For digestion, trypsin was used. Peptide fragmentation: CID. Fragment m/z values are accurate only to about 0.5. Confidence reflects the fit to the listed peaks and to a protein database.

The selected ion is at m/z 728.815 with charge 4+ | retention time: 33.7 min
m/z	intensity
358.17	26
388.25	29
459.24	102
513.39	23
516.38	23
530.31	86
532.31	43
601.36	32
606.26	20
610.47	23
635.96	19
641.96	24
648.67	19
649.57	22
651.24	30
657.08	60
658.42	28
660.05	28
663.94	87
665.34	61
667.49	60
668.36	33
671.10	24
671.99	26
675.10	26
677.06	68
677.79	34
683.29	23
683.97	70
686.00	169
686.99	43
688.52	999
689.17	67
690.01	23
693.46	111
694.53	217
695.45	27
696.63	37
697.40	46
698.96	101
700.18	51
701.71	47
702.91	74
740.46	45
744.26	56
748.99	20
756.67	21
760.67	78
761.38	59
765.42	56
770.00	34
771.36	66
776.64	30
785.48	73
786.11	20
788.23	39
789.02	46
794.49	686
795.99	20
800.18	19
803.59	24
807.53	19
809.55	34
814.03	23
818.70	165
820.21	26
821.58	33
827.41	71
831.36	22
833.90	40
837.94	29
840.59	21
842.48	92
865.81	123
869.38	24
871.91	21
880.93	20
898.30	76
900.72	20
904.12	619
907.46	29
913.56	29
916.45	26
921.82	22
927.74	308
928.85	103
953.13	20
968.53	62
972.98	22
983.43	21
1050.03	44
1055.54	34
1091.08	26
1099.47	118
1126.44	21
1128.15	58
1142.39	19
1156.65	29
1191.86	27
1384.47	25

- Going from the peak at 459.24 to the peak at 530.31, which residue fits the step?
  The peaks are 71.07 apart, matching alanine (A) with residue mass 71.04.

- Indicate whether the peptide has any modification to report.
  None to report.

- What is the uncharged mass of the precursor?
  The calculation (m/z − 1.00728) × 4 returns 2911.231 Da.

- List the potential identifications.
  MADDVTGNDHGDDQDSRDPGVGGAAAAAAR
Certainty: high

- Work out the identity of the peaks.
  388.25 -> y4; 459.24 -> y5; 530.31 -> y6; 532.31 -> b5; 601.36 -> y7; 658.42 -> y8; 663.94 -> y15^2+; 694.53 -> b20-H2O^3+; 818.70 -> b25^3+; 842.48 -> b26^3+; 865.81 -> y27^3+; 904.12 -> y28^3+; 927.74 -> y29^3+; 968.53 -> y12; 1099.47 -> b21^2+

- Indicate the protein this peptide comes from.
  Neuroligin 4-like (Nlgn4l, B0F2B4, Mus musculus), residues 145 to 174; the same sequence is also encoded elsewhere (other genes: 1).

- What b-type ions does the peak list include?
  b5, b21, b25 and b26.

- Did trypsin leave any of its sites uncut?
  1, on the C-terminal side of R17.

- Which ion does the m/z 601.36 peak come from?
  The ion at m/z 601.36 is y7, corresponding to the last 7 residues (AAAAAAR), charge 1+.